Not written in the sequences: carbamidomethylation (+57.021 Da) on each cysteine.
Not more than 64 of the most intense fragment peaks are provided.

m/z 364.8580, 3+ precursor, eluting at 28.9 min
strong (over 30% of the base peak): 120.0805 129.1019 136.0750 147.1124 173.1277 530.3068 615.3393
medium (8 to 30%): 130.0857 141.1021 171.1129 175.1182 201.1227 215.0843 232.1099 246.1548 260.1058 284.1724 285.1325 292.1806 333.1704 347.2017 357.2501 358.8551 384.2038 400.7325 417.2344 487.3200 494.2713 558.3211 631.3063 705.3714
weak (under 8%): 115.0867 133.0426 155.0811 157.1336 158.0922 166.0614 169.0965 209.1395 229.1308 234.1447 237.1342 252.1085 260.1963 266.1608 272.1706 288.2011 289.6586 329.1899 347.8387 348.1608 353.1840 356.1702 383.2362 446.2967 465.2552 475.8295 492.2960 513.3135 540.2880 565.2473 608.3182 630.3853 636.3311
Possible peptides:
* CVKPNFTAR	secure
Chemical formula: C47H77N15O13S
Calculated monoisotopic mass: 1091.5546 Da
Precursor error: -2.2 ppm
Intensity explained: 28%
Backbone bonds with an ion: 7 of 8
From protein: Nucleolar protein 11 isoform X5 (Nol11, A0A9J7GB79)
Location: 211-219
Measured neutral mass: 1091.552 Da
Stretches of unproven order: C1-V2
Fragment annotation:
120.0805	Imm-F
347.2017	y(3)+
175.1182	y(1)+
246.1548	y(2)+
232.1099	a(2)+
705.3714	y(6)+
494.2713	y(4)+
358.8551	prec-H2O+++
417.2344	y(7)++
260.1058	b(2)+
353.1840	y(6)++
158.0922	y(1)-NH3+
133.0426	a(1)+
329.1899	y(3)-H2O+
229.1308	y(2)-NH3+
608.3182	y(5)+

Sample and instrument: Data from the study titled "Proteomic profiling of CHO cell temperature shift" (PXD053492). The sample comes from Cricetulus griseus. The sample: strain: CHO-K1 (monoclonal antibody producing); material: cells; medium: SFM-II; treatment: temperature shift to 31 °C. Enzyme used for proteolysis: trypsin. Fragmentation was carried out by HCD, with Orbitrap Eclipse as the instrument.